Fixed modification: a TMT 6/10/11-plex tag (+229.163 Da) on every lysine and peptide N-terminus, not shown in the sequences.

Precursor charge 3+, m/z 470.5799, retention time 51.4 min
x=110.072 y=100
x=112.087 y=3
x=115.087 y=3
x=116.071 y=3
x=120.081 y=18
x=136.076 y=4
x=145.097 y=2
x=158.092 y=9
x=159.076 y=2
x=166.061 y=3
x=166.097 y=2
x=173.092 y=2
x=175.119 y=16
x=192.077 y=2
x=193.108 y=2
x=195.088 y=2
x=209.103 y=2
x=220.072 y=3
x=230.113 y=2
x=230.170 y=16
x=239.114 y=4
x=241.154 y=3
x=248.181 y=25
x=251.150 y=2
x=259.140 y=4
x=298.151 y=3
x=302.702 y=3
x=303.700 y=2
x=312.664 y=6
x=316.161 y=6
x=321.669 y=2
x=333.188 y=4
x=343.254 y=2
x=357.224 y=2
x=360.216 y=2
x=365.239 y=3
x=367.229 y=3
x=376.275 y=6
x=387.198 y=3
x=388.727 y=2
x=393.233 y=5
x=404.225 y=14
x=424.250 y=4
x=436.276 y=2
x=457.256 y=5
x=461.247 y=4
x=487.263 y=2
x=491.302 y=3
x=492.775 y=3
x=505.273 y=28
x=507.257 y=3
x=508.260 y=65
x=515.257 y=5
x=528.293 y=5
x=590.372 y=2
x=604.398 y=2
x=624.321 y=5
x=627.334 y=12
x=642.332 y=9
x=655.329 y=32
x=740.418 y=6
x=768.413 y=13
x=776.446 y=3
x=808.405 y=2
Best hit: YDFLHTAGTR (99%)
Mods: only the fixed ones
Molecular formula: C61[13C]4H97N16[15N]O18
Theoretical neutral mass: 1408.7302 Da
Precursor mass error: -8.7 ppm
Intensity explained: 77%
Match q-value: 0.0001
Order taken from the database: G8-T9
Ion assignments: 175.12 y1 +R, 333.19 y3 +GT, 404.23 y4 +A, 505.27 y5 +T, 642.33 y6 +H, 321.67 y6++, 393.23 b1 +Y, 508.26 b2 +D, 655.33 b3 +F, 768.41 b4 +L, 158.09 y1-NH3, 259.14 y2-NH3, 316.16 y3-NH3, 387.20 y4-NH3, 487.26 y5-H2O, 624.32 y6-H2O, 312.66 y6-H2O++, 365.24 a1, 627.33 a3, 740.42 a4, 145.10 internal TA-CO, 159.08 internal GT, 173.09 internal TA, 230.11 internal TAG, 239.11 internal HT, 251.15 internal LH, 110.07 imm H, 112.09 imm R-NH3, 120.08 imm F, 136.08 imm Y, 230.17 cleaved tag

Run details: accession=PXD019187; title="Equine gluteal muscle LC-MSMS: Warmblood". In terms of species, the sample is from Equus caballus. Experimental condition: strain: Warmblood; material: gluteus medius muscle; mixed groups: myofibrillar myopathy and control horses in one TMT10 set; extract: RIPA buffer protein extract, tryptic peptides. The digest was prepared with trypsin. The peptides were measured on Q Exactive HF.